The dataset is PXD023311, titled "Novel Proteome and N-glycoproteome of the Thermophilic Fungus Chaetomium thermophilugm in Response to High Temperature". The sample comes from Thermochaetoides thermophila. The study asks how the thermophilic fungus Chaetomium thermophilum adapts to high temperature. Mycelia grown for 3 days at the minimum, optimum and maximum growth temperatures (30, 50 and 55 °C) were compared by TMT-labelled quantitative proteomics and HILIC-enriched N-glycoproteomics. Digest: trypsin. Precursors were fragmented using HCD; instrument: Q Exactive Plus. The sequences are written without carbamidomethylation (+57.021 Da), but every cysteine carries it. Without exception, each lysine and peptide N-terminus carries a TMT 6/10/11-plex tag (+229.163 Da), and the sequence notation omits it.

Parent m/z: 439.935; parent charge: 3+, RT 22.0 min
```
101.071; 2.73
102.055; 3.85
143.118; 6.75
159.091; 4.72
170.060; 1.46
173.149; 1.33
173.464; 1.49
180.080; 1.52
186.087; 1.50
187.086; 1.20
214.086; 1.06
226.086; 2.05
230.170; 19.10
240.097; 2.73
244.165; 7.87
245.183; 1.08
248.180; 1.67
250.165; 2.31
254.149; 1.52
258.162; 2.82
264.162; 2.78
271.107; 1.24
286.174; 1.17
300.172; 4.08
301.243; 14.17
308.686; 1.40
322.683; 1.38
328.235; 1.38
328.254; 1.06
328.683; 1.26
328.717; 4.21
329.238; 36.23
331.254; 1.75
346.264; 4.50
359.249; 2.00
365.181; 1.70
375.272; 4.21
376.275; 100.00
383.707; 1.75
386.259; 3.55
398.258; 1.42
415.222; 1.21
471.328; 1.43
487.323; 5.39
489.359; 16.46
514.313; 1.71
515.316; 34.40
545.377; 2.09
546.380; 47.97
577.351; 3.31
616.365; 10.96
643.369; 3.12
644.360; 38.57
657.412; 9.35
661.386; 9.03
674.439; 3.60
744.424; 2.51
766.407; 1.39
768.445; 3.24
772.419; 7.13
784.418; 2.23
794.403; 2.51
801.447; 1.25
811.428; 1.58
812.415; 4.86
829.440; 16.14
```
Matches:
1. VWEQGIK - 99%
Modifications: only the fixed ones
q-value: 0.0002
Source protein: Putative 60S ribosomal protein (CTHT_0059140, G0SD68)
Protein positions: 67-73
Observed mass: 1316.783 Da
Stretches of unproven order: none
Peak identities: 376.275 is y1, 489.359 is y2, 245.183 is y2++, 546.380 is y3, 674.439 is y4, 329.238 is b1, 515.316 is b2, 644.360 is b3, 772.419 is b4, 829.440 is b5, 359.249 is y1-NH3, 657.412 is y4-NH3, 811.428 is b5-H2O, 812.415 is b5-NH3, 301.243 is a1, 487.323 is a2, 616.365 is a3, 744.424 is a4, 801.447 is a5, 186.087 is int QG, 101.071 is immonium Q, 102.055 is immonium E, 159.091 is immonium W, 230.170 is intact tag